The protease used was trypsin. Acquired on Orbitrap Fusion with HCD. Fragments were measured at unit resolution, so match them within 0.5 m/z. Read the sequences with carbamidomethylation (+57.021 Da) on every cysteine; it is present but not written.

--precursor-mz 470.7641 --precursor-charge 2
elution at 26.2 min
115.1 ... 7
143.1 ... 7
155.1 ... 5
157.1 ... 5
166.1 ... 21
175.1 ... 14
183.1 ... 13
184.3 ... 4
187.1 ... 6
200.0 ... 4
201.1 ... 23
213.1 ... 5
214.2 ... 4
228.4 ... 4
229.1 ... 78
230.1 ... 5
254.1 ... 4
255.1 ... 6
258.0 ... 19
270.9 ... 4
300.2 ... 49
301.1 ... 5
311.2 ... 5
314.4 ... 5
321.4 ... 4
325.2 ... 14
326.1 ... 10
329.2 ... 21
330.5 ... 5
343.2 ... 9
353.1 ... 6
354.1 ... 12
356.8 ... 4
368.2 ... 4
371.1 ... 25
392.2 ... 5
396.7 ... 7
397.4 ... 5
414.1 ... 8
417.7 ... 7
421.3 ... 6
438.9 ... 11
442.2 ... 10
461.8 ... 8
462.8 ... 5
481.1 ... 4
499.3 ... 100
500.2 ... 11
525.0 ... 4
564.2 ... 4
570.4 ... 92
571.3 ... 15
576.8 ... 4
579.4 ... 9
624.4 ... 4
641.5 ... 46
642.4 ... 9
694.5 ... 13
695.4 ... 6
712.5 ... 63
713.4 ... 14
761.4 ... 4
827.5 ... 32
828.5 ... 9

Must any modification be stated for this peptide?
Modifications to report: none.

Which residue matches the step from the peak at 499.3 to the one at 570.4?
The gap comes to 71.1. The residue that fits is alanine (A), residue mass 71.0.

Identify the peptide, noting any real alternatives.
1) IDAAAGAPVR (0.99)

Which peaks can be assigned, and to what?
y5 499.3, y6 570.4, b2 229.1, y8 712.5, b3 300.2, y7 641.5, y9 827.5, b4 or y3 371.1, a2 201.1, y6+i 571.3, y8+i 713.4, y1 175.1, y3-17 or b4-17 354.1, y5+i 500.2, b5 or y4 442.2, a4 343.2, y7+i 642.4, y9+i 828.5, parent-18(2+) 461.8, y1-18 157.1, y8(2+) 356.8, y7-17 624.4

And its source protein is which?
histidine kinase (KEC54_02095, A0AAX3WIP0), residues 283 to 292; it is shared, with other genes numbering 2.

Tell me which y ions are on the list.
y1, y5, y6, y7, y8 and y9.